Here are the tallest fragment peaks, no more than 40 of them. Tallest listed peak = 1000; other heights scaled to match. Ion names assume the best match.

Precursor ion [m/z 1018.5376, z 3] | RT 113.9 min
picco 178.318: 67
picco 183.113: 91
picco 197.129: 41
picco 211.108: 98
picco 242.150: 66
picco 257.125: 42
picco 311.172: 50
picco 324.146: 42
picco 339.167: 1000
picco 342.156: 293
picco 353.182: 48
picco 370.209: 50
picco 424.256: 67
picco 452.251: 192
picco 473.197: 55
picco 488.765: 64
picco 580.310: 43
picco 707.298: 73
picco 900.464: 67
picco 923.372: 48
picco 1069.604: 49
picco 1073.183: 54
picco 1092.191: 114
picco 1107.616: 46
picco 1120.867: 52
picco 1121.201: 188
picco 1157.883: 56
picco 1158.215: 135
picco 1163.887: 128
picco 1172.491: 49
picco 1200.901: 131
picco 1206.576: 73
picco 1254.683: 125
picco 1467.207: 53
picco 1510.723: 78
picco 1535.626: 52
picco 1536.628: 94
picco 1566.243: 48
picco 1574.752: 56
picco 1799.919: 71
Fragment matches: y17 (1799.919); y17^2 (900.464); b11 (1107.616); b12 +F (1254.683); b10-H2O^2 (488.765)
Top candidate: GQPKANPTVTLFPPSSEELQANKATLVCL - about even, 60%
Observed mass: 3052.591 Da

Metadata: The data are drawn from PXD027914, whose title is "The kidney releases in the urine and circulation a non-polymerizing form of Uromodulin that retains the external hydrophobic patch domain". The sample analysed here came from Homo sapiens. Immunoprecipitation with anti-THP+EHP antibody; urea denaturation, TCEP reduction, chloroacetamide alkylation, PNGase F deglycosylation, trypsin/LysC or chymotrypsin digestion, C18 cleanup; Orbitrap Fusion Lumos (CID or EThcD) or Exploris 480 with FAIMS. Recorded for this sample: method: Orbitrap Fusion Lumos, chymotrypsin digest, EThcD. For digestion, chymotrypsin was used. The fragmentation method was HCD.